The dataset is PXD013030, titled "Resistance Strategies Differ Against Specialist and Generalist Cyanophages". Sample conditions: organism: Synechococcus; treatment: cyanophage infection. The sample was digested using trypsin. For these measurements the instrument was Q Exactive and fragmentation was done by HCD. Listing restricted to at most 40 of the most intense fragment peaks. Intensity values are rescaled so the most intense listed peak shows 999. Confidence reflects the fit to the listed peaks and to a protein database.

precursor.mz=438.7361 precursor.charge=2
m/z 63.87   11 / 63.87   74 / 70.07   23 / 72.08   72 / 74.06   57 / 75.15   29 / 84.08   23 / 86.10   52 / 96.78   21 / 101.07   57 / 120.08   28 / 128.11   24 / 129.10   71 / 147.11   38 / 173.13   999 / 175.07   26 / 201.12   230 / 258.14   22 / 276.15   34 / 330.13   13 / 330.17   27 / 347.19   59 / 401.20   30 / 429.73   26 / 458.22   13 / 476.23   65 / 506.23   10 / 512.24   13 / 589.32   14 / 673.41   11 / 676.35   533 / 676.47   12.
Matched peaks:
mz,ion
84.08,immonium K-NH3
86.10,immonium L/I
129.10,y1-H2O
147.11,y1
175.07,b2
258.14,y2-H2O
276.15,y2
330.17,y3-NH3
347.19,y3
429.73,p-H2O++
458.22,y4-H2O
476.23,y4
589.32,y5
Peptide matches:
1. SSLLEAEK | very likely, 90%
Modifications: none
Elemental formula: C37H65N9O15
Monoisotopic mass: 875.4600 Da
Precursor error: -2.7 ppm
Backbone bonds with an ion: 6 of 7
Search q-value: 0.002
Neutral mass: 875.458 Da
Residues whose order the peaks leave open: none